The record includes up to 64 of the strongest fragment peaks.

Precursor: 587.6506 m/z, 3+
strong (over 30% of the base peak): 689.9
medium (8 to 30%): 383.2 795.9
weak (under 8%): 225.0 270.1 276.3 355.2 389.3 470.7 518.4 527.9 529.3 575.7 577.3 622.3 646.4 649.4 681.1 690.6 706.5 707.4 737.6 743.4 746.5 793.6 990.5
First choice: GIVIPQVNFSGMELTR
Estimated confidence: high
Formula: C78H129N21O23S
Theoretical neutral mass: 1759.9291 Da
Explained intensity: 88%
Cleavage: one end was not made by the enzyme
Order not fixed by the main ion series: G1-I2, P5-V7, N8-F9, T15-R16
Explained peaks:
b3: 270.1
y2: 276.3
a4: 355.2
b4: 383.2
y3: 389.3
y4: 518.4
y9 2+: 527.9
y5: 649.4
y12-H2O 2+: 681.1
y12 2+: 689.9
y6: 706.5
b14 2+: 743.4
y13 2+: 746.5
y7: 793.6
y14 2+: 795.9

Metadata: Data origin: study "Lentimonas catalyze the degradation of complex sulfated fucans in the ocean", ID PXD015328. Sample conditions: organism: Lentimonas sp; material: cells; extract: soluble proteins, in-gel tryptic digest. The proteins were cleaved with trypsin. The peptide ions were fragmented by CID; the mass spectrometer was LTQ Orbitrap. The fragment scans are low resolution (about ±0.5 m/z).